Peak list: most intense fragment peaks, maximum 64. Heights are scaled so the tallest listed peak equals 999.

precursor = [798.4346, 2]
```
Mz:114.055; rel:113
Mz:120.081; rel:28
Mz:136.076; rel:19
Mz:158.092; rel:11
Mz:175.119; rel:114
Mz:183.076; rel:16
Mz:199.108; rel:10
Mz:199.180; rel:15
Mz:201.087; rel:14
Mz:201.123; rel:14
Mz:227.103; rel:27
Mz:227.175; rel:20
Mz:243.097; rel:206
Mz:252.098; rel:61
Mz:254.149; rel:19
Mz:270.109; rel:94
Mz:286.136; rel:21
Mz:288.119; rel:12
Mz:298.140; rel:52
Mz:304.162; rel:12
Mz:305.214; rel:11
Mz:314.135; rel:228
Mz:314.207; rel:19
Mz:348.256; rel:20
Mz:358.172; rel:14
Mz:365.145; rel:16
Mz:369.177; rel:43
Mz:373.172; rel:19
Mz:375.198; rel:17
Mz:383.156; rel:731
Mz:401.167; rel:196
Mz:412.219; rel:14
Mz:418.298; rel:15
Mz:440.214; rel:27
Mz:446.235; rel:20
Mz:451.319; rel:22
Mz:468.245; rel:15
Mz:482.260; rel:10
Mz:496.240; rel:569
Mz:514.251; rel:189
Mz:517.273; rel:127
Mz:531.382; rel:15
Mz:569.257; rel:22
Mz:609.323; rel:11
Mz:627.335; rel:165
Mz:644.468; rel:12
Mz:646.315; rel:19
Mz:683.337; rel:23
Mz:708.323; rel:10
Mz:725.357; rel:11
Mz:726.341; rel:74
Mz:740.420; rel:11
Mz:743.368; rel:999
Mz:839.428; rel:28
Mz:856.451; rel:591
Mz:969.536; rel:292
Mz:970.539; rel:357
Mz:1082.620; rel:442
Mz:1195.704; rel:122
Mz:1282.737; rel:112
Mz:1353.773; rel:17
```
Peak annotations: 175.119: y1+; 304.162: y2+; 375.198: y3+; 446.235: y4+; 517.273: y5+; 646.315: y6+; 743.368: y7+; 856.451: y8+; 969.536: y9+; 1082.620: y10+; 1195.704: y11+; 1282.737: y12+; 1353.773: y13+; 114.055: b1+; 243.097: b2+; 314.135: b3+; 401.167: b4+; 514.251: b5+; 627.335: b6+; 740.420: b7+; 158.092: y1-NH3+; 358.172: y3-NH3+; 725.357: y7-H2O+; 726.341: y7-NH3+; 839.428: y8-NH3+; 383.156: b4-H2O+; 496.240: b5-H2O+; 609.323: b6-H2O+; 286.136: a3+; 373.172: a4+; 183.076: internal EA-H2O; 199.108: internal PE-CO; 199.180: internal LL-CO; 201.087: internal EA; 201.123: internal SL; 227.103: internal PE; 227.175: internal LL; 270.109: internal EAS-H2O; 288.119: internal EAS; 298.140: internal PEA; 314.207: internal SLL; 369.177: internal PEAA; 440.214: internal PEAAA; 569.257: internal PEAAAE; 970.539: y9+ isotope
Candidate: (+42.01)-AEASLLLLPEAAAER [99%]
Formula: C70H118N18O24
Mass error: -1.2 ppm
Matched intensity: 95%
Cleavages seen: 14 of 14
Measured neutral mass: 1594.855 Da
Order not shown by the fragments: none

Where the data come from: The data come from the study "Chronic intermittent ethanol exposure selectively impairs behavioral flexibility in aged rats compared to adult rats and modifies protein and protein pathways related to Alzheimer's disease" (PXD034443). The sample comes from Rattus norvegicus. Sample details: material: hippocampus; time: young adult (8 weeks old at start); tmt mix: ethanol gavage and water gavage rats; fraction: 12. Proteins were subjected to digestion with trypsin. Acquisition instrument: Q Exactive HF.